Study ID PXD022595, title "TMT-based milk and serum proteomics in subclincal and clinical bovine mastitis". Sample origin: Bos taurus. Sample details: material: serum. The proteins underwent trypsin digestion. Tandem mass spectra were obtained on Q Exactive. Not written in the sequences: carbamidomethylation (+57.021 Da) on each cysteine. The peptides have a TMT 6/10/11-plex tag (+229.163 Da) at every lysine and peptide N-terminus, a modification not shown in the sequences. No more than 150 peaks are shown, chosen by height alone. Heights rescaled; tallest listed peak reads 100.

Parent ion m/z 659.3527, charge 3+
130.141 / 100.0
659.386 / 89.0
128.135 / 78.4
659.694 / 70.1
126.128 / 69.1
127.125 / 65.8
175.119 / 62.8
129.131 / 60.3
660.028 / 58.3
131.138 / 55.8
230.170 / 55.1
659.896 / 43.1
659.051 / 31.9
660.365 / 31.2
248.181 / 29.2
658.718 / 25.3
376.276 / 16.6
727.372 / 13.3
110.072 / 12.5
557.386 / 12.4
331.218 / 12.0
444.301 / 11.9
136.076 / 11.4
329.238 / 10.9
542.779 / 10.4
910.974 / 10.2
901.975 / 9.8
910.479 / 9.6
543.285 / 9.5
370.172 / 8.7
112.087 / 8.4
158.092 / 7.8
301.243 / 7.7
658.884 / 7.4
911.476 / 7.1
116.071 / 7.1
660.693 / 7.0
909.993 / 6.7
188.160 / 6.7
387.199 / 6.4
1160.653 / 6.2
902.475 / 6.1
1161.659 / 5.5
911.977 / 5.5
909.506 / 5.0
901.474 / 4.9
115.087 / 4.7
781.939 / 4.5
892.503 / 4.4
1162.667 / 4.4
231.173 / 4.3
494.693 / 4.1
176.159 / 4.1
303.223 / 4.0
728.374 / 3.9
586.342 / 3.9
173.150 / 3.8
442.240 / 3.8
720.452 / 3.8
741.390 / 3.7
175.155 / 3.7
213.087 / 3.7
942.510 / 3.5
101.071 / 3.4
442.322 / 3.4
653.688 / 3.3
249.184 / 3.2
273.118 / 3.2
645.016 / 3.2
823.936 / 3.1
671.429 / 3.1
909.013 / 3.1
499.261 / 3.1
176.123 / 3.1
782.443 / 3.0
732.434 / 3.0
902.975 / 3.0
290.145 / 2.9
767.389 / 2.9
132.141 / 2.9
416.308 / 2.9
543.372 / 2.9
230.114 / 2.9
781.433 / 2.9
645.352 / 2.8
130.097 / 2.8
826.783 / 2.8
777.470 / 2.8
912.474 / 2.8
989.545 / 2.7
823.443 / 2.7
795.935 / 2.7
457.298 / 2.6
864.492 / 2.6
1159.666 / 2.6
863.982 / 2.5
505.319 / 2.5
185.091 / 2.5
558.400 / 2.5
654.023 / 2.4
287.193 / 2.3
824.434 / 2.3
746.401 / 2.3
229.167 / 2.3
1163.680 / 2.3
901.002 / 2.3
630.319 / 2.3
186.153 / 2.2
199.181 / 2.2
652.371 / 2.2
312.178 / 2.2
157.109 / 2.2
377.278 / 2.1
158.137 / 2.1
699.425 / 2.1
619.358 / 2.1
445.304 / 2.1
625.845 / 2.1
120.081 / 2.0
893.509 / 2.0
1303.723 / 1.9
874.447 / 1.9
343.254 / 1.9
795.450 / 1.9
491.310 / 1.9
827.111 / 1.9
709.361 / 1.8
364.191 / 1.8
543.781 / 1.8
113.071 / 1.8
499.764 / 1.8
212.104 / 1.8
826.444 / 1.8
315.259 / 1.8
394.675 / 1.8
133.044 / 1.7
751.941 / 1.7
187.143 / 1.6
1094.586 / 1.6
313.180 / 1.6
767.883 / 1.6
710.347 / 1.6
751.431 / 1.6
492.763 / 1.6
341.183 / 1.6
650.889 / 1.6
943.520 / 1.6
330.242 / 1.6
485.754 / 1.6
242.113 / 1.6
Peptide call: TIIYGSDNRPSGVPDR
Match confidence: 90%
Could also be: TIIYGDSNRPSGVPDR, probability 5%
The order of two neighbouring residues is in doubt.
Chemical formula: C82[13C]4H139N24[15N]O28; Intensity explained: 49%; Bond coverage: 12 of 15; From protein: Ig lamda chain variable region (A0A6B9SE47); Protein positions: 49-64; Organism: Bos taurus; Observed mass: 1975.036 Da
Identified fragments (best match): 112.087: imm(R-NH3); 126.128: reporter; 127.125: reporter; 128.135: reporter; 129.131: reporter; 130.141: reporter; 131.138: reporter; 132.141: reporter 13C; 136.076: imm(Y); 157.109: y1-H2O; 158.092: y1-NH3; 175.119: y1; 176.123: y1 13C; 230.170: cleaved tag; 231.173: cleaved tag 13C; 242.113: int. PSG; 273.118: y2-NH3; 290.145: y2; 303.223: a1; 331.218: b1; 341.183: int. PSGV; 364.191: y7^2; 370.172: y3-NH3; 387.199: y3; 416.308: a2; 442.240: y8^2; 444.301: b2; 445.304: b2 13C; 499.261: y9^2; 499.764: y9^2 13C; 557.386: b3; 630.319: y6; 709.361: y7-H2O; 720.452: b4; 727.372: y7; 728.374: y7 13C; 777.470: b5; 901.474: b15^2; 901.975: b15^2 13C; 902.475: b15^2 13C2; 902.975: b15^2 13C3
Looks chimeric with: VQELQDK [z=2] - 376.276: y1; 457.298: b2; 586.342: b3; 619.358: y3; 699.425: b4; 942.510: b6; 989.545: y6